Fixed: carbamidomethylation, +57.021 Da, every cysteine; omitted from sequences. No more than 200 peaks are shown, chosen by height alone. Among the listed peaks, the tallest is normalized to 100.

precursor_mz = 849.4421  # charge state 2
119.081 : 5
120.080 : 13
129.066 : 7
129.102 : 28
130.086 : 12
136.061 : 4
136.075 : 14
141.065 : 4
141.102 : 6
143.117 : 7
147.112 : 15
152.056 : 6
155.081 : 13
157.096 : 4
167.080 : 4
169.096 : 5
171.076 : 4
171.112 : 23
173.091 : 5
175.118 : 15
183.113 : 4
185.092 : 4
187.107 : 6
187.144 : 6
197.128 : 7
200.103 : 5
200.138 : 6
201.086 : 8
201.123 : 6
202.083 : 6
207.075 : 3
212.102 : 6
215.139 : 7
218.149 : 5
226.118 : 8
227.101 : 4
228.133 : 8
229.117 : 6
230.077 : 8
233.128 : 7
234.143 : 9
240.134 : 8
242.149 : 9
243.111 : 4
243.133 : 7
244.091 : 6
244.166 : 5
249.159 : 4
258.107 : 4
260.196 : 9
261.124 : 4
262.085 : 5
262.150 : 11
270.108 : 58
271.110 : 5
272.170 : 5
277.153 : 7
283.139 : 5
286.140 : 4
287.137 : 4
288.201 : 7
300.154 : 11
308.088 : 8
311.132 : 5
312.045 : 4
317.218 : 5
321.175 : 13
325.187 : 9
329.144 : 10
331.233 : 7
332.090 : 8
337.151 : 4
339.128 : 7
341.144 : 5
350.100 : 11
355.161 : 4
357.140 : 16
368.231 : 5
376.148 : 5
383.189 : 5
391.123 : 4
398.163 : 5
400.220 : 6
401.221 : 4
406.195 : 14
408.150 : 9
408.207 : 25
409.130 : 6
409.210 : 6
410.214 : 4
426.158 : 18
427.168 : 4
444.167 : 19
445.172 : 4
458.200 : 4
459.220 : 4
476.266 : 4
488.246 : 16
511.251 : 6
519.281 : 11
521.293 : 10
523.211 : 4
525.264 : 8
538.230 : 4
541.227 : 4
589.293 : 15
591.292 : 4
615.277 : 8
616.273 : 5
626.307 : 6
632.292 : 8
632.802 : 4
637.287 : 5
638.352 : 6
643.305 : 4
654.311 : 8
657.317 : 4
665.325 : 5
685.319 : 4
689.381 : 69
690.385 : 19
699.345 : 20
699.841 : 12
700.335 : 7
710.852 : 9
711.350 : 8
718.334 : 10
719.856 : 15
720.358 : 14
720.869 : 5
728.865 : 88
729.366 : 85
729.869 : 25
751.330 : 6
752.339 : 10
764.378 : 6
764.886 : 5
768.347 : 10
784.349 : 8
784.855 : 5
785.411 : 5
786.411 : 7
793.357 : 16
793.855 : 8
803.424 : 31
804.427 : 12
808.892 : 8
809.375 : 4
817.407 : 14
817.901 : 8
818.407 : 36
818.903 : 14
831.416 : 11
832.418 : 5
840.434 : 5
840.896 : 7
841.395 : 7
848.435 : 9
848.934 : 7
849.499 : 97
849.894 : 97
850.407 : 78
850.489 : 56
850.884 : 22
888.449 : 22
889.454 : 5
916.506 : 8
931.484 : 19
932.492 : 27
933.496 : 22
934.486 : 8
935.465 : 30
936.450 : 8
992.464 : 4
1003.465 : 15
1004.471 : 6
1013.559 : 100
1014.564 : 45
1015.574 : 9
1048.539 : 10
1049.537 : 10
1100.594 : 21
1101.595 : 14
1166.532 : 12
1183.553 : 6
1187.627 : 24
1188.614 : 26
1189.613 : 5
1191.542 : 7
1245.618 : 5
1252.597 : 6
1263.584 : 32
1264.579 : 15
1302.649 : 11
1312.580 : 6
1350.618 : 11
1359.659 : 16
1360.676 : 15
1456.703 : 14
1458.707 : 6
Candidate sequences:
- LGAPGDSSPINPALSSSK	99%
Modifications: none
Formula: C72H120N20O27
Precursor mass error: +3.8 ppm
Intensity explained: 36%
Bonds covered: 15 of 17
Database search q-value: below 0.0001
From protein: Zinc finger protein 609b isoform X1 (znf609b, A0AB32TZM6)
Location: 701-718
Taxon: Danio rerio
Neutral mass: 1696.870 Da
Order taken from the database: L1-G2, P12-A13
Fragment assignments: 147.112 is y1, 234.143 is y2, 321.175 is y3, 408.207 is y4, 521.293 is y5, 689.381 is y7, 803.424 is y8, 916.506 is y9, 1013.559 is y10, 1100.594 is y11, 1187.627 is y12, 1302.649 is y13, 1359.659 is y14, 728.865 is y15²⁺, 764.378 is y16²⁺, 171.112 is b2, 242.149 is b3, 511.251 is b6, 685.319 is b8, 129.102 is y1-H2O, 130.086 is y1-NH3, 785.411 is y8-H2O, 719.856 is y15-H2O²⁺, 992.464 is b11-NH3, 143.117 is a2, 657.317 is a8, 840.434 is parent-H2O²⁺, 226.118 is int. GAP, 270.108 is int. PGD, 283.139 is int. NPA, 325.187 is int. PIN, 341.144 is int. APGD, 357.140 is int. PGDS, 541.227 is int. PGDSSP, 271.110 is int. PGD iso1, 409.210 is y4 iso1, 690.385 is y7 iso1, 720.358 is y15-H2O²⁺ iso1, 729.366 is y15²⁺ iso1, 729.869 is y15²⁺ iso2, 764.886 is y16²⁺ iso1, 804.427 is y8 iso1, 1014.564 is y10 iso1, 1015.574 is y10 iso2, 1101.595 is y11 iso1
Probable second peptide in the scan: DSM[+15.9949]SPYDGLETPESR (2+, m/z 850.36): 175.118 is y1, 262.150 is y2, 350.100 is b3, 488.246 is y4, 589.293 is y5, 718.334 is y6, 831.416 is y7, 1003.465 is y9, 1166.532 is y10, 1263.584 is y11, 1350.618 is y12

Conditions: organism=Danio rerio. TCA precipitation, PreOmics iST tryptic digestion, C18 nanoLC (180 min gradient), Q Exactive Plus DDA top10 positive mode, label-free spectral counts. Conditions of this sample: material: whole brain homogenate. For digestion, trypsin was used.